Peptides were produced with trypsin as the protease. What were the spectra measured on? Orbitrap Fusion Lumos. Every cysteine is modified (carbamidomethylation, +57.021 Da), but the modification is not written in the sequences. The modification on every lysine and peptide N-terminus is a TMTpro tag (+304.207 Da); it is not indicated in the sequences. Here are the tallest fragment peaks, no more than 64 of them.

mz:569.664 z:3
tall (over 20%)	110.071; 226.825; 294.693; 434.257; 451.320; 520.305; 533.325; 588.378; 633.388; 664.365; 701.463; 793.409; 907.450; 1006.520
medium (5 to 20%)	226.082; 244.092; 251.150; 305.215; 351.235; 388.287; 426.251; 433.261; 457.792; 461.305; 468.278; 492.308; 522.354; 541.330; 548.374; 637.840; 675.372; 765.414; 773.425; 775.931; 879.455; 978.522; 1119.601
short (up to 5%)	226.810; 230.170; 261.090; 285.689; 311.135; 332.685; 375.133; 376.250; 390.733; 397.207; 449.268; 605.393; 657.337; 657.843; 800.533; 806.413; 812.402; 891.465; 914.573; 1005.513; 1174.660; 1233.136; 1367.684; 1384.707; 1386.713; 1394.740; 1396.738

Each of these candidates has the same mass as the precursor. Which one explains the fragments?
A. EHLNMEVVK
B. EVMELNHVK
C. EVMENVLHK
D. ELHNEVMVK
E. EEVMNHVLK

EVMENVLHK, choice C. Series b and y, matched ions: 2 for A, 8 for B, 16 for C, 2 for D and 7 for E.

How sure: high
Peak assignments: imm(H) = 110.071, int(EN-H2O) = 226.082, int(EN) = 244.092, int(LH) = 251.150, int(ME) = 261.090, y2^2+ = 294.693, cleaved tag = 305.215, y3^2+ = 351.235, int(MEN) = 375.133, b1 = 434.257, y1 = 451.320, y5^2+ = 457.792, b2 = 533.325, y2 = 588.378, b3 = 664.365, y3 = 701.463, a4 = 765.414, b4 = 793.409, y4 = 800.533, a5 = 879.455, b5 = 907.450, y5 = 914.573, a6 = 978.522, b6 = 1006.520, b7 = 1119.601, y7 = 1174.660